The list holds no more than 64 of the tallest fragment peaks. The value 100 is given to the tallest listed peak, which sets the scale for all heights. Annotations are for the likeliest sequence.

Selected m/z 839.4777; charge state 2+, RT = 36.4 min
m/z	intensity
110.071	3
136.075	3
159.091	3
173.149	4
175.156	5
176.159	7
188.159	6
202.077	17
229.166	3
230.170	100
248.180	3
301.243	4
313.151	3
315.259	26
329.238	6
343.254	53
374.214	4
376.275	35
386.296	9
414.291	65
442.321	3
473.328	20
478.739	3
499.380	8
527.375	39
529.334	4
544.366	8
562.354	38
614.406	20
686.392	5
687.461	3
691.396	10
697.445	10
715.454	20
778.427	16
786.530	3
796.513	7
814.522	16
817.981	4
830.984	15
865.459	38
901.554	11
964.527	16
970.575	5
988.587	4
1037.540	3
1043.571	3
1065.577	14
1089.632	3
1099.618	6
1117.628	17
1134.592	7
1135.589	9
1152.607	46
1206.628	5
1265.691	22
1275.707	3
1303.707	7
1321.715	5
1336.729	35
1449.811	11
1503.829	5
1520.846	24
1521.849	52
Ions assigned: 376.275 = y1 +K(tmt), 473.328 = y2 +P, 544.366 = y3 +A, 329.238 = b1 +(tmt)-V, 442.321 = b2 +L, 686.392 = b4 +ED, 1134.592 = b8, 301.243 = a1, 230.170 = whole tag, 1135.589 = b8 isotope
Proposed peptides:
* (tmt)-VLEDVSFDAPK(tmt) - 90%
Modifications: a TMT 6/10/11-plex tag on the N-terminus and a TMT 6/10/11-plex tag on K11
Molecular formula: C71[13C]8H126N14[15N]2O23
Monoisotopic mass: 1676.9391 Da
Bond coverage: 6 of 10
Precursor neutral mass: 1676.941 Da

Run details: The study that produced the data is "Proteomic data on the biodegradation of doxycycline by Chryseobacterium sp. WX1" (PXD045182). Origin (species): Chryseobacterium sp. P567. The proteins underwent trypsin digestion. The peptide ions were fragmented by HCD; the mass spectrometer was Orbitrap Exploris 480.